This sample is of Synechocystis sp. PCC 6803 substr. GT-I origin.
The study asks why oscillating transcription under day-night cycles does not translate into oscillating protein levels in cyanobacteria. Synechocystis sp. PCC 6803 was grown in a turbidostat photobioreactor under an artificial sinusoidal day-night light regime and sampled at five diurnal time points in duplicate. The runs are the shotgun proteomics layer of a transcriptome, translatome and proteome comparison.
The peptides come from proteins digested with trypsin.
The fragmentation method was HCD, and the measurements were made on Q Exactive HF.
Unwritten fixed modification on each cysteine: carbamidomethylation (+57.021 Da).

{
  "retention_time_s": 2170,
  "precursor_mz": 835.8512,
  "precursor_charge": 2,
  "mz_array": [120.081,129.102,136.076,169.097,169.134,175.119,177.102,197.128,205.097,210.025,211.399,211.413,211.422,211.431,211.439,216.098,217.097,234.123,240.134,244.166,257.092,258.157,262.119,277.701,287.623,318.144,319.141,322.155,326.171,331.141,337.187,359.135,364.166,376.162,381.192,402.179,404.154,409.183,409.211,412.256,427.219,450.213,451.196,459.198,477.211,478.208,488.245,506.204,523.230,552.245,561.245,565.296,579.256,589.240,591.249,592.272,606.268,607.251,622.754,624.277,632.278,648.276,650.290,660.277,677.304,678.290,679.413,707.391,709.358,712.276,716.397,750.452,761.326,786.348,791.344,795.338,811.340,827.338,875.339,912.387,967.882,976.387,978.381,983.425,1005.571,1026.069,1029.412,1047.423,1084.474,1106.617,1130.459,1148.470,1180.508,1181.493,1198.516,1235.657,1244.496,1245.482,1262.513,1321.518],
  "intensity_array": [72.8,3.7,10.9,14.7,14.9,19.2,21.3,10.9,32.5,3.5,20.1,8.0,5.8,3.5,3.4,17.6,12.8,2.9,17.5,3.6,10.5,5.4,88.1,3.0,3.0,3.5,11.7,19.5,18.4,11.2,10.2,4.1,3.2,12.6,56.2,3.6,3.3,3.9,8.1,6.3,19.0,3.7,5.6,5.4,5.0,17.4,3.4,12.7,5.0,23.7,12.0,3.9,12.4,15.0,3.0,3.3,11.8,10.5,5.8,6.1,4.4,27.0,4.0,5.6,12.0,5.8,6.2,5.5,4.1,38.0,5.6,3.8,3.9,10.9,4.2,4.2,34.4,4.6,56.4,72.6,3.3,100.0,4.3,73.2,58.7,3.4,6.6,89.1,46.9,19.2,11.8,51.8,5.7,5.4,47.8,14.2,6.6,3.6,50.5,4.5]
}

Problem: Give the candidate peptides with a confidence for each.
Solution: FGGFNTATYCTEM(+15.99)R 99%

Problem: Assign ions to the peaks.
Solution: 175.119 [y1]; 322.155 [y2]; 451.196 [y3]; 552.245 [y4]; 712.276 [y5]; 875.339 [y6]; 976.387 [y7]; 1047.423 [y8]; 1148.470 [y9]; 1262.513 [y10]; 205.097 [b2]; 262.119 [b3]; 409.183 [b4]; 523.230 [b5]; 624.277 [b6]; 258.157 [y2-64]; 488.245 [y4-64]; 648.276 [y5-64]; 811.340 [y6-64]; 912.387 [y7-64]; 983.425 [y8-64]; 1029.412 [y8-18]; 1084.474 [y9-64]; 1130.459 [y9-18]; 1198.516 [y10-64]; 1244.496 [y10-18]; 1245.482 [y10-17]; 622.754 [y10-18(2+)]; 506.204 [b5-17]; 606.268 [b6-18]; 607.251 [b6-17]; 677.304 [b7-18]; 678.290 [b7-17]; 177.102 [a2]; 234.123 [a3]; 381.192 [a4]; 827.338 [prec-17(2+)]; 216.098 [internal-NT]; 319.141 [internal-GFN]; 376.162 [internal-GGFN]; 120.081 [imm. F]; 136.076 [imm. Y]

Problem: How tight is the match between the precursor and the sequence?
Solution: That is an error of +0.8 ppm, since the calculated m/z is 835.8505.

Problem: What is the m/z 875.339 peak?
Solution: The signal at m/z 875.339 is annotated y6: the last 6 residues (YCTEMR), charge 1+.

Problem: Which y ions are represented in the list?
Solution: y1, y2, y3, y4, y5, y6, y7, y8, y9 and y10.